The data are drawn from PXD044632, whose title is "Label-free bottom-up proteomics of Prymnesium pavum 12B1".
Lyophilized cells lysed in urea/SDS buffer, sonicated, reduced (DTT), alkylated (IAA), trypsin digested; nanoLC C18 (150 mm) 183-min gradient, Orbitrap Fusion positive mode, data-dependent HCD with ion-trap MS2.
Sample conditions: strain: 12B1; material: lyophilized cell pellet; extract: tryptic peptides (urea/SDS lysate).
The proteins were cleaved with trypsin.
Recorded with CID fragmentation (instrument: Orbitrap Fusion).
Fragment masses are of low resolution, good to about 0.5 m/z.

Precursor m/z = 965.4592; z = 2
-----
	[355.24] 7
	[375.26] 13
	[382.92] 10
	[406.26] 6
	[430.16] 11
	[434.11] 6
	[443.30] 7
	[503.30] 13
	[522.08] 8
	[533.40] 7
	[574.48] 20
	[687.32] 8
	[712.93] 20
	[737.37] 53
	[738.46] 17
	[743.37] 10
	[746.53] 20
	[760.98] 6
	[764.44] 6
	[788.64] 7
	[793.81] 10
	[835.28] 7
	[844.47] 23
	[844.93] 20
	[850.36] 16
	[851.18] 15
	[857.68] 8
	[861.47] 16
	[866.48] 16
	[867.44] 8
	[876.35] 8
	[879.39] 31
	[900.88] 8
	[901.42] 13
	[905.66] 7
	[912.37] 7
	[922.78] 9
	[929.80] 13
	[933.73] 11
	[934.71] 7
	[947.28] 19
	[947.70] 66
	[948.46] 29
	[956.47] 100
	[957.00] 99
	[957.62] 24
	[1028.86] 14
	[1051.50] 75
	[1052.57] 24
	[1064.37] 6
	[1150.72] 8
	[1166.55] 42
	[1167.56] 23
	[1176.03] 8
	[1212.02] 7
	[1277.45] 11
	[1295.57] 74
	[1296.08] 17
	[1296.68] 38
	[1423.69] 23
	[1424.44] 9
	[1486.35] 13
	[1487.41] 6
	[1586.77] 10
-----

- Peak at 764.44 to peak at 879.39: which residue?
  The match is aspartate (D): gap 114.95, residue mass 115.03.

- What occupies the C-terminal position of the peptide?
  Arginine (R)

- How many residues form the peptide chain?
  A total of 16 residues.

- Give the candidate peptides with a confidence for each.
  ELTYKEDGQEYAQVTR
Posterior probability: 0.99

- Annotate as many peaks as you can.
  y3 (375.26), y4 (503.30), y5 (574.48), y6 (737.37), y6 13C (738.46), b6 (764.44), y13(2+) (793.81), y14(2+) (844.47), b7-H2O (861.47), y7 (866.48), y7 13C (867.44), b7 (879.39), y15(2+) (901.42), prec-H2O(2+) (956.47), y9 (1051.50), y9 13C (1052.57), b9 (1064.37), y10 (1166.55), y10 13C (1167.56), y11 (1295.57), y12 (1423.69), y13 (1586.77)

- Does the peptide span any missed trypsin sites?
  It contains 1, located after K5.

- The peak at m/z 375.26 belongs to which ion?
  At m/z 375.26: y3, corresponding to the last 3 residues (VTR), charge 1+.

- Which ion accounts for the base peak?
  Ion: prec-H2O(2+). m/z: 956.47. Corresponds to the whole peptide after loss of water.

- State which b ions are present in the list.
  b6, b7 and b9.